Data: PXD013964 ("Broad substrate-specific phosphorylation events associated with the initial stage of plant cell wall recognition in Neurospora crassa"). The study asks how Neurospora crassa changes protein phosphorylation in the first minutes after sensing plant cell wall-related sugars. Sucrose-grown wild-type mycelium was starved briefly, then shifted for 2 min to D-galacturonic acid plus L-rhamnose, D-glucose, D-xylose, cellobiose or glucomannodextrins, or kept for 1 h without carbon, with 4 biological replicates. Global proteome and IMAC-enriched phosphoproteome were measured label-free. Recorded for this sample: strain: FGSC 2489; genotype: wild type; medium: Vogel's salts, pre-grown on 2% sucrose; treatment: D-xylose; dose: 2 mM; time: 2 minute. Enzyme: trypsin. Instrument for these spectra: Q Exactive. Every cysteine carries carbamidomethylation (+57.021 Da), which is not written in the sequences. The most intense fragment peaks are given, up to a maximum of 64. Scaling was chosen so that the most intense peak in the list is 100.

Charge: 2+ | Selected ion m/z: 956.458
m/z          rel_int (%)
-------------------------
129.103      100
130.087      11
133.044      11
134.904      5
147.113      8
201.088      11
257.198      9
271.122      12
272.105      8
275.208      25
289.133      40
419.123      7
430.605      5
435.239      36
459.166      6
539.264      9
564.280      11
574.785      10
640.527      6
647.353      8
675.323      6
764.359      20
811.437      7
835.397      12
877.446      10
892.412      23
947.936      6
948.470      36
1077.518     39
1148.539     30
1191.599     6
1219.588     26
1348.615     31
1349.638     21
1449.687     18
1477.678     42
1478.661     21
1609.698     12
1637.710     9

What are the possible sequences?
LTRFETEAEAAEECKK
Posterior probability: 0.99

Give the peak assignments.
y1-18 129.103, b13 1477.678, int. CK 289.133, b9 1077.518, y3 435.239, b8 948.470, b11 1219.588, y2 275.208, y6 764.359, a13 1449.687, y7 835.397, y1-17 130.087, y4 564.280, int. EA 201.088, immonium C(cam) 133.044, b7 877.446, b10^2 574.785, y2-18 257.198, b9^2 539.264, b14 1637.710, b5 647.353, y1 147.113, int. EEC 419.123, y5-18 675.323, a11 1191.599, parent-17^2 947.936